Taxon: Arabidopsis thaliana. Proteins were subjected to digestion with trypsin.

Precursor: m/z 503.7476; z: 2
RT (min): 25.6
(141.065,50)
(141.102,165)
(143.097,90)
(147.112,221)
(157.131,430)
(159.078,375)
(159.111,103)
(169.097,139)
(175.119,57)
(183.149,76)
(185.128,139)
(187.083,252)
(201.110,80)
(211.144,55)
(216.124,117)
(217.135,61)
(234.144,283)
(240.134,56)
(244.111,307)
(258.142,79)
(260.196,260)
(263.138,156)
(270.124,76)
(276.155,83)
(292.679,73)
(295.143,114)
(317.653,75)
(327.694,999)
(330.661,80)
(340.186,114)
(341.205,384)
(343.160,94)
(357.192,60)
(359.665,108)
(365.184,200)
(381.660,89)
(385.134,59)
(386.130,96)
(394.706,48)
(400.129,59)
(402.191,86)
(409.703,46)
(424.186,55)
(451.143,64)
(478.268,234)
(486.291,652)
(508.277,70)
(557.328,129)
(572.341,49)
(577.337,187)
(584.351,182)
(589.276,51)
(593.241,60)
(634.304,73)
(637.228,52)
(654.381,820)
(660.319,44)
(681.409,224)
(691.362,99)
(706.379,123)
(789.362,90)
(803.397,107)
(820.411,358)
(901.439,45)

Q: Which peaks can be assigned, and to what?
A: y1 (147.112), a2 (159.078), y2 (234.144), NEV internal (343.160), y3 (365.184), y4 (478.268), y5 (577.337), y6 (706.379), y7-NH3 (803.397)

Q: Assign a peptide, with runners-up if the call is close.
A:
1. DANEVLMSK	secure, 99%

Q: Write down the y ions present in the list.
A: y1, y2, y3, y4, y5 and y6.